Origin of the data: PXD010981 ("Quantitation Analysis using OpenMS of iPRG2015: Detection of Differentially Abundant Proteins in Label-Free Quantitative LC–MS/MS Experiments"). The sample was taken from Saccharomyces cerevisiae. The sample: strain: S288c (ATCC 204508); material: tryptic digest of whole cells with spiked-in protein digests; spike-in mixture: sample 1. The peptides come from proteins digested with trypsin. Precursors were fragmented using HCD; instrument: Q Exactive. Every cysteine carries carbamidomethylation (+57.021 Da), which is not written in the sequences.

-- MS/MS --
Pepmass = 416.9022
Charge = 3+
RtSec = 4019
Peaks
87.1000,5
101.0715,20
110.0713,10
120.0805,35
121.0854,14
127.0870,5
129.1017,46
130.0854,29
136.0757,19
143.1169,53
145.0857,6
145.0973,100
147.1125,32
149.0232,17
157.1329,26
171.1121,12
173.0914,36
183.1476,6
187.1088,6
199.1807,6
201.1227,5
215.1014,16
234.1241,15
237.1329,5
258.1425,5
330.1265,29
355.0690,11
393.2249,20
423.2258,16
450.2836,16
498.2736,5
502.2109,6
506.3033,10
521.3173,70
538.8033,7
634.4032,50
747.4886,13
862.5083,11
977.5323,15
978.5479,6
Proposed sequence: TAVDDIIAFRK
Confidence: 0.99
Chemical formula: C56H93N15O17; Explained intensity: 71%; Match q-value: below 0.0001; Source protein: Uncharacterized glycosyl hydrolase YBR056W (YBR056W, P38081); Residues: 444-454; Protein's organism: Saccharomyces cerevisiae
Fragment matches: 120.08 Imm-F, 129.10 y1-18, 130.09 y1-17, 143.12 int AV-28, 145.10 a2, 147.11 y1, 171.11 int AV, 173.09 b2, 187.11 int VD-28, 215.10 int VD, 330.13 int VDD, 450.28 y3, 502.21 b5, 521.32 y4, 538.80 y9^2, 634.40 y5, 747.49 y6, 862.51 y7, 977.53 y8